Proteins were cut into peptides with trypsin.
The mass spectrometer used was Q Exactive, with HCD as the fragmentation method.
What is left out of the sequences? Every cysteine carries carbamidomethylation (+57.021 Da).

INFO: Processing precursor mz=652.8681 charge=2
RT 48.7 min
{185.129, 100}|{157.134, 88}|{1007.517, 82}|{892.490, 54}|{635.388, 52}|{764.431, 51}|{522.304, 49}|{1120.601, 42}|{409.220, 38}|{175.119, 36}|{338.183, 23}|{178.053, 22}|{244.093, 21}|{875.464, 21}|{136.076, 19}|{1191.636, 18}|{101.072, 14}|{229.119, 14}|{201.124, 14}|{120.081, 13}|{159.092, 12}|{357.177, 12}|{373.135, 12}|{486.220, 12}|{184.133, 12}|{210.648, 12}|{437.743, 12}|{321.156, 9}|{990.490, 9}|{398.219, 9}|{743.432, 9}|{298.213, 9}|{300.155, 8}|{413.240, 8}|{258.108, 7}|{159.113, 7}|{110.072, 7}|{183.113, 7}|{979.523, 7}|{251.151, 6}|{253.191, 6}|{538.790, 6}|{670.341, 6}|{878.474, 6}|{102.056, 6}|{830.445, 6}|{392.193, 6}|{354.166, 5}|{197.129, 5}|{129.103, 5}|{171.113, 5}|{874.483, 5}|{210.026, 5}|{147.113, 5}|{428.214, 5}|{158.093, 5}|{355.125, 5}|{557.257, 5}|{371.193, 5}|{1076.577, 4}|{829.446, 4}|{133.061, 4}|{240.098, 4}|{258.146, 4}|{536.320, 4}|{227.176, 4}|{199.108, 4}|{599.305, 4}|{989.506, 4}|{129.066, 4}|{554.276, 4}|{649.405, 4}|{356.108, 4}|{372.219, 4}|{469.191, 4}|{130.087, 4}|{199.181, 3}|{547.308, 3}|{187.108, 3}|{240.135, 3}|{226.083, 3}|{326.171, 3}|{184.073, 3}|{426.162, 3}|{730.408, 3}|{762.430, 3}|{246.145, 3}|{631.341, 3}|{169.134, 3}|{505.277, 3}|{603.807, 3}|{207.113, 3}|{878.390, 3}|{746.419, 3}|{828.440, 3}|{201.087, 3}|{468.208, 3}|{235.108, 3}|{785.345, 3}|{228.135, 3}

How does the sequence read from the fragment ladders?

The 2+ precursor at m/z 652.8681 corresponds to a neutral mass of 1303.722 Da.

y ladder from the C-terminus, baseline water + proton = 19.018:
y1 175.119: +156.101 = R
y2 338.183: +163.064 = Y
y3 409.220: +71.037 = A
y4 522.304: +113.084 = L/I
y5 635.388: +113.084 = L/I
y6 764.431: +129.043 = E
y7 892.490: +128.059 = Q
y8 1007.517: +115.027 = D
y9 1120.601: +113.084 = L/I
y10 1191.636: +71.035 = A
Final y -> MH+: 113.09 = L/I

Take a proton (1.007) as the start and read the b series from the N-terminus:
b2 185.129: +184.122 = possibly A + L/I
b3 298.213: +113.084 = L/I
b4 413.240: +115.027 = D
b6 670.341: +257.101 = possibly A + W, or C(+57.02) + P, or E + Q

The peptide assignment is LALDQEILAYR, for which the calculated mass is 1303.714 Da. The mass differences alone cannot distinguish L from I.

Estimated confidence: 0.99
Assignments: immonium Q at 101.072; immonium E at 102.056; immonium Y at 136.076; a_2 at 157.134; y_1-NH3 at 158.093; y_1 at 175.119; b_2 at 185.129; internal IL-CO at 199.181; internal LD-CO at 201.124; internal AY-CO at 207.113; internal IL at 227.176; internal LD at 229.119; internal AY at 235.108; internal QE-H2O at 240.098; internal DQ at 244.093; internal QE at 258.108; b_3 at 298.213; internal ALD at 300.155; y_2-NH3 at 321.156; y_2 at 338.183; internal DQE-H2O at 355.125; internal LDQ at 357.177; internal QEI at 371.193; internal DQE at 373.135; y_3-NH3 at 392.193; y_3 at 409.220; b_4 at 413.240; internal ALDQ at 428.214; y_7-H2O 2+ at 437.743; internal LDQE at 486.220; y_4-NH3 at 505.277; y_4 at 522.304; y_5 at 635.388; b_6 at 670.341; y_6-H2O at 746.419; y_6 at 764.431; y_7-H2O at 874.483; y_7-NH3 at 875.464; y_7 at 892.490; y_8-H2O at 989.506; y_8-NH3 at 990.490; y_8 at 1007.517; y_9 at 1120.601; y_10 at 1191.636